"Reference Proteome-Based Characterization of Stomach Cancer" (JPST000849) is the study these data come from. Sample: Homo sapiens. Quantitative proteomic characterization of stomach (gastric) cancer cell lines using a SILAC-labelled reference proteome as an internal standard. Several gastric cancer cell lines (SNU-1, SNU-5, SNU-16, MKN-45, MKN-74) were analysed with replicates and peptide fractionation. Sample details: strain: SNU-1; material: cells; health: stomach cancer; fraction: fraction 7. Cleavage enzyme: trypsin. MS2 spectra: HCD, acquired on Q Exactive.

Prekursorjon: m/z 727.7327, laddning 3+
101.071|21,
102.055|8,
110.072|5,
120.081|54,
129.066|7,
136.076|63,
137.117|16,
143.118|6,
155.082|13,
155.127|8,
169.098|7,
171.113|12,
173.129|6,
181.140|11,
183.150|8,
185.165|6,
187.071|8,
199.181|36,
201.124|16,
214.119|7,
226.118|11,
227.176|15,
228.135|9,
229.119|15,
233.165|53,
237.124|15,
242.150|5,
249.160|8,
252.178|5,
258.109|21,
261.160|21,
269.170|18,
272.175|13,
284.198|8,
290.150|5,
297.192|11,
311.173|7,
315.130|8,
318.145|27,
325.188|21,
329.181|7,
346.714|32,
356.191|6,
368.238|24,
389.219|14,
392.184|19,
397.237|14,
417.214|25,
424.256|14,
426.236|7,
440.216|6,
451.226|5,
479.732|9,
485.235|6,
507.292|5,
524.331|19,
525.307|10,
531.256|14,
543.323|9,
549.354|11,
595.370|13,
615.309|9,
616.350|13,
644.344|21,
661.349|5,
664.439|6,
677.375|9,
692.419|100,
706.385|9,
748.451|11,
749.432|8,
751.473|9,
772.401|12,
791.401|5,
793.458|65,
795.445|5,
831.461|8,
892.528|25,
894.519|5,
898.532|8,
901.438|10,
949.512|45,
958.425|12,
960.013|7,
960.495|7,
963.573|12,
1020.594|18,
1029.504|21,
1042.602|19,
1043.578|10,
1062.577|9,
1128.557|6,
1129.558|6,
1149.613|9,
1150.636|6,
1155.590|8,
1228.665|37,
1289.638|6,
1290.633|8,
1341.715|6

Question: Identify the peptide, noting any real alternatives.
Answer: FLPGYVGGIQEGAVTPAGVVNK(+8)
Estimated probability: 99%
Close rivals: none in contention

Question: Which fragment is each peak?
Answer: 155.127 -> y1, 269.170 -> y2, 368.238 -> y3, 524.331 -> y5, 595.370 -> y6, 692.419 -> y7, 346.714 -> y7^2, 397.237 -> y8^2, 892.528 -> y9, 963.573 -> y10, 1020.594 -> y11, 261.160 -> b2, 137.117 -> y1-H2O, 233.165 -> a2, 214.119 -> internal-VGG, 226.118 -> internal-PAG, 228.135 -> internal-GGI, 258.109 -> internal-EGA, 315.130 -> internal-QEG, 318.145 -> internal-PGY, 325.188 -> internal-PAGV, 329.181 -> internal-GAVT, 356.191 -> internal-GGIQ, 417.214 -> internal-PGYV, 424.256 -> internal-PAGVV, 531.256 -> internal-PGYVGG, 101.071 -> imm(Q), 102.055 -> imm(E), 120.081 -> imm(F), 136.076 -> imm(Y)

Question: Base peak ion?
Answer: The m/z 692.419 peak is y7, meaning the last 7 residues (PAGVVNK), charge 1+.

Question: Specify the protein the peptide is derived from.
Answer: 7-dehydrocholesterol reductase (DHCR7, Q9UBM7), residues 121 to 142.

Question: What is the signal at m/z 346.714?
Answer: Ion: y7^2. m/z: 346.714. Corresponds to the last 7 residues (PAGVVNK), charge 2+.

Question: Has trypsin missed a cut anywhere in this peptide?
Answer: Missed cleavages: none.